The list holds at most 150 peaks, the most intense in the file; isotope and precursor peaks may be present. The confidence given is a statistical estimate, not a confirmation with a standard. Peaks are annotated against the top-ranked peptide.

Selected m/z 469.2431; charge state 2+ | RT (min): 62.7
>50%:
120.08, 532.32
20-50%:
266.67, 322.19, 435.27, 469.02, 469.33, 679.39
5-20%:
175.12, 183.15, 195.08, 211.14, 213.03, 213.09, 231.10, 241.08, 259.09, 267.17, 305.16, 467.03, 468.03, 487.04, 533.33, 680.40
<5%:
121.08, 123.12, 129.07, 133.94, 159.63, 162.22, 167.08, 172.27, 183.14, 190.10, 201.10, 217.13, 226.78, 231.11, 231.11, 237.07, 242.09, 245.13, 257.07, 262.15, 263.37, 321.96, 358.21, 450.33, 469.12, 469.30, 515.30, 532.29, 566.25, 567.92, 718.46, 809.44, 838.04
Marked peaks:
mz,ion
120.08,immonium F
121.08,immonium F+i
175.12,y1
183.15,internal PI-28
211.14,internal PI
217.13,internal FP-28
231.10,a2
241.08,b2-18
242.09,b2-18+i
245.13,internal FP
259.09,b2
266.67,y4^2
267.17,y4^2+i
305.16,y2-17
322.19,y2
358.21,internal FPI
435.27,y3
515.30,y4-17
532.32,y4
533.33,y4+i
679.39,y5
680.40,y5+i
Best hit: EEFPIFR
Probability: 99%
Molecular formula: C45H64N10O12
Monoisotopic mass: 936.4705 Da
Precursor mass error: +1.2 ppm
Bond coverage: 5 of 6
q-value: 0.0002
From protein: Glucans biosynthesis protein G (THSYN_12895, A0A2K8U856)
Protein positions: 214-220
Precursor neutral mass: 936.472 Da

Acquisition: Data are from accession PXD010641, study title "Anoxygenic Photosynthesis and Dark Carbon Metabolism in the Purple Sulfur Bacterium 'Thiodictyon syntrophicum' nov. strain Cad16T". The sample was taken from Candidatus Thiodictyon syntrophicum str. Cad16. Purple sulfur bacterium str. Cad16T cultures were incubated in dialysis bags in the Lake Cadagno chemocline for three months. Samples were taken during day (light) and night (dark) to compare the proteome by label-free quantitative proteomics. Experimental condition: strain: Cad16T; genome: GCA_002813775.1; material: cells from in situ dialysis bag culture; medium: autotrophic Pfennig's medium II; setting: Lake Cadagno chemocline, in situ. The digesting enzyme was trypsin. Instrument: Q Exactive, HCD.